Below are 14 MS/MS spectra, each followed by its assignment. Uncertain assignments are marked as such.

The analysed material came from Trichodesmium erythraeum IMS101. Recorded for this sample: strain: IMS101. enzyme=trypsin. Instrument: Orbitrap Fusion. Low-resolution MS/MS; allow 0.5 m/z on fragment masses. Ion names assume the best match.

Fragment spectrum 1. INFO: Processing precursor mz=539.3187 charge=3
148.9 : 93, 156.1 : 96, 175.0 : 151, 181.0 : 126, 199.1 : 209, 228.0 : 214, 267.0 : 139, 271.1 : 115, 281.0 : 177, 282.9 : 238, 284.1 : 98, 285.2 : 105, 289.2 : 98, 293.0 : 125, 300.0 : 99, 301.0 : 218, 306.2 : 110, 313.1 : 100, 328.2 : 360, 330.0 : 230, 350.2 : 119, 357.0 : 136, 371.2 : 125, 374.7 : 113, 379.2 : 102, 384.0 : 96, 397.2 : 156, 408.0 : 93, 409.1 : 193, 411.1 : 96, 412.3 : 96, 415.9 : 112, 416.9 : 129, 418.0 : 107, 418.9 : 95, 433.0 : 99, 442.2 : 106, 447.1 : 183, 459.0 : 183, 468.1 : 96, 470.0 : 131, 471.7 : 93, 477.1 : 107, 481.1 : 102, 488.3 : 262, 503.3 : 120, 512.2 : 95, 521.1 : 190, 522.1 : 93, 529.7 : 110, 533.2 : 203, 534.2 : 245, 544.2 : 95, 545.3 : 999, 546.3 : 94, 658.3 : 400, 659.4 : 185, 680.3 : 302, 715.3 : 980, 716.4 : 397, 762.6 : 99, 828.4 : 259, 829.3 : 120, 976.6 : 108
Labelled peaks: y1 +R (175.0) | y4 +SIL (488.3) | y5 +G (545.3) | y6 +L (658.3) | y7 +G (715.3) | y8 +I (828.4) | b3 +ESL (330.0) | a5 (512.2) | y5 iso1 (546.3) | y6 iso1 (659.4) | y7 iso1 (716.4) | y8 iso1 (829.3)
Best match: ESLIPTFIGLGSILR [0.99]

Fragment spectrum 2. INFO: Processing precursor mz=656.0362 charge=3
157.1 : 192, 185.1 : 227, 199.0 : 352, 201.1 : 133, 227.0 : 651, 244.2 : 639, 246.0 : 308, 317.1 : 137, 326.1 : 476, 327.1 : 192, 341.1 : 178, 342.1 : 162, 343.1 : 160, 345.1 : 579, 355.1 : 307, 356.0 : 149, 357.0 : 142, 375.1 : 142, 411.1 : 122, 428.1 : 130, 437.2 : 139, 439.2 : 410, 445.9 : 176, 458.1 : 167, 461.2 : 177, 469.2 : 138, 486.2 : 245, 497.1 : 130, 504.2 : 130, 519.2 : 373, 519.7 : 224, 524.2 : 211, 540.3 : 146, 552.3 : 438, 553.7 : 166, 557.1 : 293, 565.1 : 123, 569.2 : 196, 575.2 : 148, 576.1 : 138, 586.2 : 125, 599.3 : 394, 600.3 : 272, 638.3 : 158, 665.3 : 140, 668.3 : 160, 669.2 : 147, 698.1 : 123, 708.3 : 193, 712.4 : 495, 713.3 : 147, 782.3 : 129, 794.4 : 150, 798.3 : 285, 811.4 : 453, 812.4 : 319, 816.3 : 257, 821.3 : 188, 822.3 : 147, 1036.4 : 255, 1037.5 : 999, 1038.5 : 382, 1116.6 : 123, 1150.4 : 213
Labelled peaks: y2 +PK (244.2) | y4 +IE (486.2) | y5 +L (599.3) | y6 +L (712.4) | y7 +V (811.4) | y9 +PE (1037.5) | y9 2+ (519.2) | b2 +MN (246.0) | b3 +V (345.1) | b4 +I (458.1) | b5 +Q (586.2) | b7 +TE (816.3) | y3-H2O (355.1) | y7-NH3 (794.4) | b7-H2O (798.3) | a3 (317.1) | b5-NH3 or b10-H2O 2+ (569.2) | y6 iso1 (713.3) | y9 iso1 (1038.5)
Best match: MNVIQTEIPEVLLIEPK [0.99]

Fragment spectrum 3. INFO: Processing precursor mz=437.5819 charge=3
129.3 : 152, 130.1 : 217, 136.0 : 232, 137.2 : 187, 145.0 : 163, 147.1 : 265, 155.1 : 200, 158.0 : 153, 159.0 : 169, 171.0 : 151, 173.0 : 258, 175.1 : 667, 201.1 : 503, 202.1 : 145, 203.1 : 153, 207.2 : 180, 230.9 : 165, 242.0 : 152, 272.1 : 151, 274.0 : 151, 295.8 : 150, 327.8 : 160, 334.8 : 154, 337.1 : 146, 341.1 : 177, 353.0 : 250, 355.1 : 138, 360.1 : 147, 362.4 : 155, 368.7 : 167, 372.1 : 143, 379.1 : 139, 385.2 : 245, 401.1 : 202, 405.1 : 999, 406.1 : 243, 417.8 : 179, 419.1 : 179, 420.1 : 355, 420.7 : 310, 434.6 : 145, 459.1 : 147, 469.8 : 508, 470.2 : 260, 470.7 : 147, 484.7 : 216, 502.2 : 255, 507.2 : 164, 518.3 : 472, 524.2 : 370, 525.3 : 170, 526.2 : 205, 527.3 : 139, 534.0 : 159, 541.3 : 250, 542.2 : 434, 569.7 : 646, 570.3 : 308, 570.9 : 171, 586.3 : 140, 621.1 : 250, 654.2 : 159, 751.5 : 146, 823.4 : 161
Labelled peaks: y1 +K (147.1) | y4 +ELL (502.2) | b7 2+ (405.1) | b8 2+ +E (469.8) | b3 or b6 2+ (341.1)
Best match: ENPQIVQELLK [0.90]

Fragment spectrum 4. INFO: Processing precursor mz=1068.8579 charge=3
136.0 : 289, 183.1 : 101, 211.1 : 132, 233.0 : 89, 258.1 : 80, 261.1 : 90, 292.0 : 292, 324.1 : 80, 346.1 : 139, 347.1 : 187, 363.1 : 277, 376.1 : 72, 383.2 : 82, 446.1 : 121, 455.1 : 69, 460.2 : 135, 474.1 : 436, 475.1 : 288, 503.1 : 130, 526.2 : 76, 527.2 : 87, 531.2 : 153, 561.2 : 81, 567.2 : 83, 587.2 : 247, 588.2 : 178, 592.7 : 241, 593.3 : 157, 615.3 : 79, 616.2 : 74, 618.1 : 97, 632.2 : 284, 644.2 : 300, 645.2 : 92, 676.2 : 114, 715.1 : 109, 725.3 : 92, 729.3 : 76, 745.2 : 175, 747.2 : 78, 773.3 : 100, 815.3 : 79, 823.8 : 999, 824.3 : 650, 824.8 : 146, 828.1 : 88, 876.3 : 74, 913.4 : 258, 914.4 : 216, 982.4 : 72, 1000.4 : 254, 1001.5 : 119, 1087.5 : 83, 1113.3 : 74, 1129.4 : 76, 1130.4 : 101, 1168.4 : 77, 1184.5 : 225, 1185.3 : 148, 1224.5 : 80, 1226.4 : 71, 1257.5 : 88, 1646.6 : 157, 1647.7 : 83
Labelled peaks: y3 +AEK (347.1) | y4 +L (460.2) | y5 +A (531.2) | y6 +T (632.2) | y7 +L (745.2) | y9 +PA (913.4) | y11 +ES (1129.4) | y12 +Q (1257.5) | b2 +(-17.03)-QA (183.1) | b3 +Y (346.1) | b4 +Q (474.1) | b5 +L (587.2) | b6 +G (644.2) | y2-H2O (258.1) | y6-NH3 (615.3) | a4 (446.1) | y10 or b10 (1000.4) | Y immonium (136.0) | b6 iso1 (645.2)
Best match: (-17.03)-QAYQLGAGLDPYLEENTTQESPALTALAEK [0.99]

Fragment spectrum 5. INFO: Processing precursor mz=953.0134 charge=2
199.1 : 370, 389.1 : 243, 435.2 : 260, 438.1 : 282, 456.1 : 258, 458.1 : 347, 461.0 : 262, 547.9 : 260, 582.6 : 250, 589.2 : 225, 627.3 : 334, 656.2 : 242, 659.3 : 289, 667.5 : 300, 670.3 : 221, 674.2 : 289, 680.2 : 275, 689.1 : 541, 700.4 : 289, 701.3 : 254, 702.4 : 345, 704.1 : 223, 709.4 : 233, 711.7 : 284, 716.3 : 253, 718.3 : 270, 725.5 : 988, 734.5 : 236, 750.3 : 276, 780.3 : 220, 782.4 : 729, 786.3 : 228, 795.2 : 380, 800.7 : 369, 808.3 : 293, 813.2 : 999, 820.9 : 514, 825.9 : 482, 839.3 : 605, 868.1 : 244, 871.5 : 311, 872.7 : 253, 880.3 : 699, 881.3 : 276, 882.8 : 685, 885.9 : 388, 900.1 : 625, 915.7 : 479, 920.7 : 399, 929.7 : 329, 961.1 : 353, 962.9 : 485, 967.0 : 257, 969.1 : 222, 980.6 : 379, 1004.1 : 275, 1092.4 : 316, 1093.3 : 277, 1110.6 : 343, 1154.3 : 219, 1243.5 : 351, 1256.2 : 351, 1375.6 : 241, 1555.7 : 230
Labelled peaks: y4 (435.2) | y7 +ASS (680.2) | y9 +SL (880.3) | y11 +LV (1092.4) | y13 2+ +QI (667.5) | b6 (700.4) | a2 (199.1) | y9 iso1 (881.3) | y11 iso1 (1093.3)
Best match: LLEESQILVSLASSSNSK [0.90]

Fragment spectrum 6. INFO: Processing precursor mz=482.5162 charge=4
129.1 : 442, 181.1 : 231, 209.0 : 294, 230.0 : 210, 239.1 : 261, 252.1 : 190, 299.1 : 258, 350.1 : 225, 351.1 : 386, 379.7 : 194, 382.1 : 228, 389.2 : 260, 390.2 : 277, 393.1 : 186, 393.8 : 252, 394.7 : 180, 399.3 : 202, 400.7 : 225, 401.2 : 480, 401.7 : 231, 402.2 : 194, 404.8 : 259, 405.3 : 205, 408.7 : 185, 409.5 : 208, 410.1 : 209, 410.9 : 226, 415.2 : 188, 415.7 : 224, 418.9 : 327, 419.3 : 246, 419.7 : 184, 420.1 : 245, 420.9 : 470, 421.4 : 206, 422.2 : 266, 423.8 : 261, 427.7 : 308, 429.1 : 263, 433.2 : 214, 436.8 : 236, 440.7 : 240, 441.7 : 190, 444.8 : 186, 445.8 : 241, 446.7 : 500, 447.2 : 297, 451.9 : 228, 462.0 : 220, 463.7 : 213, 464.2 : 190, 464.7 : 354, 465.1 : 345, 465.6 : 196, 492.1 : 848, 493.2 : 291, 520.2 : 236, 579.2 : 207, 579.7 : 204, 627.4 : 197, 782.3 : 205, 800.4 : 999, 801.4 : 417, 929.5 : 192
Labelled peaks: y3 +NKK (389.2) | y7 (800.4) | y8 2+ +K (464.7) | y10 2+ +TQ (579.2) | y1-H2O (129.1) | b4-H2O (350.1) | b4-NH3 (351.1) | b5-NH3 (422.2) | y7 iso1 (801.4)
Best match: QPAAAAM(+15.99)LTQKPSNINKK [0.90]

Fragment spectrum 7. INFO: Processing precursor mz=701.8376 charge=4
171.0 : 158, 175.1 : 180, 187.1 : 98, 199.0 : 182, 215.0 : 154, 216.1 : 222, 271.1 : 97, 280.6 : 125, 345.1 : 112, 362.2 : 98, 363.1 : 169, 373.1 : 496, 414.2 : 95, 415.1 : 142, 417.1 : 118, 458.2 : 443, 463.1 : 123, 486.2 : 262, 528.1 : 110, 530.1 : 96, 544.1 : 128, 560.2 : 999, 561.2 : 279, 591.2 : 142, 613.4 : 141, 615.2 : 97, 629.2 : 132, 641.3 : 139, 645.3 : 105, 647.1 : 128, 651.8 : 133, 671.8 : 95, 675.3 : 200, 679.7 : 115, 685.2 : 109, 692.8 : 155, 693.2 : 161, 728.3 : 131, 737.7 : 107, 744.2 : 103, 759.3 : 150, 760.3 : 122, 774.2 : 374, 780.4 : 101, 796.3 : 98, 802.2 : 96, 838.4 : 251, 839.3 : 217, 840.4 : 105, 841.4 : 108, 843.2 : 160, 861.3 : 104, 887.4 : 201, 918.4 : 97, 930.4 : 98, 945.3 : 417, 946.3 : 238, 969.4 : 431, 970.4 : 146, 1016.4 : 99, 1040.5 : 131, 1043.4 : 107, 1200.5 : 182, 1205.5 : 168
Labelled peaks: y3 +TNK (362.2) | y4 +T (463.1) | y5 +P (560.2) | y5 2+ (280.6) | y6 +D (675.3) | y7 +V (774.2) | y8 +I (887.4) | y9 +E (1016.4) | y13 2+ (737.7) | b2 +VD (215.0) | b4 +SD (417.1) | b5 +L (530.1) | b6 +D (645.3) | b8 +DT (861.3) | y3-NH3 (345.1) | b8-H2O (843.2) | a2 (187.1) | y5 iso1 (561.2)
Best match: VDSDLDDTLIDKENQSEIVDPTTNK [0.99]

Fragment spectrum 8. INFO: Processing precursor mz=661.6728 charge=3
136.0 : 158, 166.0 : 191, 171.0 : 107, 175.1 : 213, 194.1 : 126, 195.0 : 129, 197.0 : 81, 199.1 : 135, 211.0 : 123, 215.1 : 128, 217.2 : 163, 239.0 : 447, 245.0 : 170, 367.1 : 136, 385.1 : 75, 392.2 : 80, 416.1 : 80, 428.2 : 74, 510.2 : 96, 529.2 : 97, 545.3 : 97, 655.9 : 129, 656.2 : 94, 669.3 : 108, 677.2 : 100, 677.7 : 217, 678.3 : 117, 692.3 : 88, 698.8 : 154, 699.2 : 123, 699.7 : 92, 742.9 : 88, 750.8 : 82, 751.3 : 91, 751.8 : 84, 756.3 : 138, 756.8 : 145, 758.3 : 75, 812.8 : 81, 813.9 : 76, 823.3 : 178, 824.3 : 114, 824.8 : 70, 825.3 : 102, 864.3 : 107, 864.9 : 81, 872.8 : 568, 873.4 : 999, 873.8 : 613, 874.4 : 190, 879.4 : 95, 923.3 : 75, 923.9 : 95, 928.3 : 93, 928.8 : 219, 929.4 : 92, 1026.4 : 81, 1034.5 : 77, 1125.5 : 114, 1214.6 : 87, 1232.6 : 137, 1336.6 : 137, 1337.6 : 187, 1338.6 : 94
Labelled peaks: y1 +R (175.1) | y6 (823.3) | y10 2+ (677.7) | y11 2+ +F (751.3) | y12 2+ +F (824.8) | y13 2+ +P (873.4) | y14 2+ +T (923.9) | b2 +HT (239.0) | a2 (211.0) | precursor-H2O 3+ (655.9) | Y immonium (136.0) | y6 iso1 (824.3)
Best match: HTPFFPNYRPQFYIR [0.99]

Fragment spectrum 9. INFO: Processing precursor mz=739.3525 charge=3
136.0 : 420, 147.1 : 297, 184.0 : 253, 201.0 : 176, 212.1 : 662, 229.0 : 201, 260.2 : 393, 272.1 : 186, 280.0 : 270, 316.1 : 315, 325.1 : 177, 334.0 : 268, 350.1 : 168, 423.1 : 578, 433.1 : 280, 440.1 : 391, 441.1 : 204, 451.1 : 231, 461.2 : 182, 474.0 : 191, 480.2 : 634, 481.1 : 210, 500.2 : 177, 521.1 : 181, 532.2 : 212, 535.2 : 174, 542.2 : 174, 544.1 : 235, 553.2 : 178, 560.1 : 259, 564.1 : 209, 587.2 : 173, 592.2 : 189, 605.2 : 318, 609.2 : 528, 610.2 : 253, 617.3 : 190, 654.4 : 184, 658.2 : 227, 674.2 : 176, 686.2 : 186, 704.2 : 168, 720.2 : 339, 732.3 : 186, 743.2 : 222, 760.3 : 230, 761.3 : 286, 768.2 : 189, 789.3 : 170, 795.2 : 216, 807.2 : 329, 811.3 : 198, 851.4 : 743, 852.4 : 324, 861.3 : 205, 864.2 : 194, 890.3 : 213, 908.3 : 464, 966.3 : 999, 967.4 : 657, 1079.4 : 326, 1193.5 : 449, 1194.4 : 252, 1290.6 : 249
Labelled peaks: y1 +K (147.1) | y2 +I (260.2) | y3 +Y (423.1) | y3 2+ (212.1) | y4 +G (480.2) | y5 +E (609.2) | y7 +IE (851.4) | y8 +D (966.3) | y9 +I (1079.4) | y10 +N (1193.5) | y11 +P (1290.6) | b3 +LGT (272.1) | b6 +M(+15.99)GE (605.2) | b7 +Y (768.2) | y5-NH3 (592.2) | b6-H2O (587.2) | b8-H2O (807.2) | b9-H2O (908.3) | b13-H2O 2+ (674.2) | Y immonium (136.0) | y4 iso1 (481.1) | y5 iso1 (610.2) | y7 iso1 (852.4) | y8 iso1 (967.4) | y10 iso1 (1194.4)
Best match: LGTM(+15.99)GEYGTPNIDIEEGYIK [0.99]

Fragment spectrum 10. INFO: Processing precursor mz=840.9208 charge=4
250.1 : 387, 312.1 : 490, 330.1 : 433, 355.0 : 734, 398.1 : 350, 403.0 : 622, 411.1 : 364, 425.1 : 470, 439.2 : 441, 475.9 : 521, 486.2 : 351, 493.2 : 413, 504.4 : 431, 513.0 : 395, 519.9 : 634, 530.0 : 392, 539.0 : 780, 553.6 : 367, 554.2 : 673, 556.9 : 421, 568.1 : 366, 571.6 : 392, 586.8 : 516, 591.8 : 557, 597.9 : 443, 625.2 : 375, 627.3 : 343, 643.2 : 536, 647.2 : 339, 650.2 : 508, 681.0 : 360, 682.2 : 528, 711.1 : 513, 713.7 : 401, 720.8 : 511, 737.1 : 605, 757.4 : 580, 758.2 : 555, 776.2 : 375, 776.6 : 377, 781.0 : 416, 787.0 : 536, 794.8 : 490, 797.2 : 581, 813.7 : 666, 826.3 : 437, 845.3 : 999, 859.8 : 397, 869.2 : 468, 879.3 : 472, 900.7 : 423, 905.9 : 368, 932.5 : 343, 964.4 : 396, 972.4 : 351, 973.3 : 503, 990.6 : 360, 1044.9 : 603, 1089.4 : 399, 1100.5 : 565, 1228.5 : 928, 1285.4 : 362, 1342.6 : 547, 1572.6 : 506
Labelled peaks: y7 (757.4) | y10 +GAS (972.4) | y11 +Q (1100.5) | y12 +Q (1228.5) | y25 2+ (1285.4) | b16 2+ (781.0)
Best match: GTSC(+57.02)AAPM(+15.99)VTAISALLMSLQLQQGASPDAEAVR [0.50] / GTSC(+57.02)AAPMVTAISALLM(+15.99)SLQLQQGASPDAEAVR [0.10]
Localization is not certain.

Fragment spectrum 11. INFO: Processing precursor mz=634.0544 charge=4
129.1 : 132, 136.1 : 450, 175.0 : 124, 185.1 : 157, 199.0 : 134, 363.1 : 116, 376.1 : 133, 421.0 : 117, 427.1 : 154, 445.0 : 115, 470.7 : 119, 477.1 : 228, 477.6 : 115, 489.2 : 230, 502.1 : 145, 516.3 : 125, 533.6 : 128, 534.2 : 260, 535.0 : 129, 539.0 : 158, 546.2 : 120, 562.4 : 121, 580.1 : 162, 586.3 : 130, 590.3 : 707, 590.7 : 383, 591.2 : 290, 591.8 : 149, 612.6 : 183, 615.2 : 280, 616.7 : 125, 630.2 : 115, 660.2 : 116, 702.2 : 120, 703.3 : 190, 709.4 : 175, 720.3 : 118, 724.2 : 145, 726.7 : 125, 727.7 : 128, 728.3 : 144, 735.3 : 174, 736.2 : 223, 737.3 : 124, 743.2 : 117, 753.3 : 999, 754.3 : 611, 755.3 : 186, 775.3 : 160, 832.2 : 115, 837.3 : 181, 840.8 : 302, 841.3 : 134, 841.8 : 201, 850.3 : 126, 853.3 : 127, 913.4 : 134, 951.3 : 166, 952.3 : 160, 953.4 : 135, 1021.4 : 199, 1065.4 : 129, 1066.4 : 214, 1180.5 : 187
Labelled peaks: y1 +R (175.0) | y3 +NS (376.1) | y4 +I (489.2) | y5 +T (590.3) | y6 +Y (753.3) | b6 (586.3) | b10 (1066.4) | b11 2+ +I (590.7) | b17 2+ (840.8) | y6-H2O (735.3) | Y immonium (136.1) | y6 iso1 (754.3)
Best match: LDGGKDDDHLIGGTGNDVYTINSR selected as M+1 [0.90]

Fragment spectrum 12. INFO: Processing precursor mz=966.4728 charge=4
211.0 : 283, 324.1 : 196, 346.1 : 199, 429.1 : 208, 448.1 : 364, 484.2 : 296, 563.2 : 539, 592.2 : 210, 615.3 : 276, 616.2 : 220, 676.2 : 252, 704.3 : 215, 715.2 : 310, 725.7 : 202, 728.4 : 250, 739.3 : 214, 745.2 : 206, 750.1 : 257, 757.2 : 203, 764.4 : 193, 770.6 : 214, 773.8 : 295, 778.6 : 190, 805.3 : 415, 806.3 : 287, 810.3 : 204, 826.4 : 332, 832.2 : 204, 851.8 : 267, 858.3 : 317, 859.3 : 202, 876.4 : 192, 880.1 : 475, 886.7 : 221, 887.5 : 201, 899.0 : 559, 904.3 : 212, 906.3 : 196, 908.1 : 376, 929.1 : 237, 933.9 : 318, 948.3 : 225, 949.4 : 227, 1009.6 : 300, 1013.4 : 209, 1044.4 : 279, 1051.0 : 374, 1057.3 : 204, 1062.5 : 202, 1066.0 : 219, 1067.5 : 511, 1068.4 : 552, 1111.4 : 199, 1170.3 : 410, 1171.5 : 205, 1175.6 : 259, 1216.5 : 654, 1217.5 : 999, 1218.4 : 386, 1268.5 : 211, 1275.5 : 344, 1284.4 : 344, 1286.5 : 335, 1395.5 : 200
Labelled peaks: y3 +WSR (448.1) | y4 +D (563.2) | y5 +I (676.2) | y6 +E (805.3) | y9 +SDY (1170.3) | y10 +N (1284.4) | y22 2+ (1286.5) | b5 (615.3) | b6 +I (728.4) | b7 2+ +E (429.1) | b9 +PI (1067.5) | b12 2+ +PQD (704.3) | y11-NH3 (1395.5) | y18-H2O 2+ (1062.5) | b11-NH3 (1275.5)
Best match: LEDKEIEPIPQDNSLATYAPLIQNSDYEIDWSR [0.90]

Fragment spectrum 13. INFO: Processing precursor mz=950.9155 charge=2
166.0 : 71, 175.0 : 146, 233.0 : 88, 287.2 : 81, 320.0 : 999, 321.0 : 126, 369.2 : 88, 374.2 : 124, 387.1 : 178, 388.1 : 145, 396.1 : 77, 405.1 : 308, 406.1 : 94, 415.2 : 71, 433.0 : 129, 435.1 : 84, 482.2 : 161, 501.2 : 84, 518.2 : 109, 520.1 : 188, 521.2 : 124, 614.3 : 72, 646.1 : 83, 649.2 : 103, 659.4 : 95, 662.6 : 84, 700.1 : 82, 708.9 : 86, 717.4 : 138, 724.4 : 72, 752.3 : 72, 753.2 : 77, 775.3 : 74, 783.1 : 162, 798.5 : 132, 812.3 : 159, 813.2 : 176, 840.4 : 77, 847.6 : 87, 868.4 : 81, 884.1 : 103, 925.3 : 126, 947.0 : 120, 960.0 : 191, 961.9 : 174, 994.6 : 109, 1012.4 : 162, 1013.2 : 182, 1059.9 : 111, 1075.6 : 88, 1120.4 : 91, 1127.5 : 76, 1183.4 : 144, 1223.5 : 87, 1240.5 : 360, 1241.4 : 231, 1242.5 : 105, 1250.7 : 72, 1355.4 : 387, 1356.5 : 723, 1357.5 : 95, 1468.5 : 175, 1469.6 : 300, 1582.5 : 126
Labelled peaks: y1 +R (175.0) | y3 +TE (405.1) | y4 +D (520.1) | y5 +E (649.2) | y6 +Y (812.3) | y7 +L (925.3) | y8 +S (1012.4) | y10 +GN (1183.4) | y11 +G (1240.5) | y12 +D (1355.4) | y13 +I (1468.5) | b3 +GDM(+15.99) (320.0) | b4 +I (433.0) | b8 (775.3) | y3-H2O (387.1) | y11-NH3 (1223.5) | b4-H2O (415.2) | b7-H2O (700.1) | a5 (518.2) | y3 iso1 (406.1) | y11 iso1 (1241.4)
Best match: GDM(+15.99)IIDGGNSLYEDTER [0.99]

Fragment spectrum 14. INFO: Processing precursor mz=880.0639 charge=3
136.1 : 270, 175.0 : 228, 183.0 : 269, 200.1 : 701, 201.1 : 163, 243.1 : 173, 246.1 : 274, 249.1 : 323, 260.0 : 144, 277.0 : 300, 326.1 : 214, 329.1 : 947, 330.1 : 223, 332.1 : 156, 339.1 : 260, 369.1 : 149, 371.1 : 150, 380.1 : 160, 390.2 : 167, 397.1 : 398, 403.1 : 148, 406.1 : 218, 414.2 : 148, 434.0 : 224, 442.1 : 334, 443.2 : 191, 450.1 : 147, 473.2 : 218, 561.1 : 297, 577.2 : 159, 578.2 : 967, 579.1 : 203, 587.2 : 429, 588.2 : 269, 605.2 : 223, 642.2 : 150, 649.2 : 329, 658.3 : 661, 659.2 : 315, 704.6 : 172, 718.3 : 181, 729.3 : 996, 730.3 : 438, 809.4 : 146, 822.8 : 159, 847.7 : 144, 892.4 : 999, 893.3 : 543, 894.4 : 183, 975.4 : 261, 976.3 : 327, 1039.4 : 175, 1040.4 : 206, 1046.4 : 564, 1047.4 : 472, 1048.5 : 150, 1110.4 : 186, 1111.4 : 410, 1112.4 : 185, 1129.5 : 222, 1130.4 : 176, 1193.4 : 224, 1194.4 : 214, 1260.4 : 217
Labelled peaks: y1 +R (175.0) | y2 +A (246.1) | y4 +NI (473.2) | y5 +N (587.2) | y6 +A (658.3) | y7 +A (729.3) | y8 +Y (892.4) | y9 +M(+15.99) (1039.4) | y10 +A (1110.4) | b2 +AQ (200.1) | b3 +E (329.1) | b4 +I (442.1) | b5 +Y (605.2) | b6 +I (718.3) | b2-NH3 (183.0) | b9-H2O (1046.4) | a5 (577.2) | Y immonium (136.1) | y6 iso1 (659.2) | y7 iso1 (730.3) | y8 iso1 (893.3) | b9-H2O iso1 (1047.4)
Best match: AQEIYIVC(+57.02)SGEMM(+15.99)AM(+15.99)YAANNIAR [0.55] / AQEIYIVC(+57.02)SGEM(+15.99)MAM(+15.99)YAANNIAR [0.45]
Localization is not certain.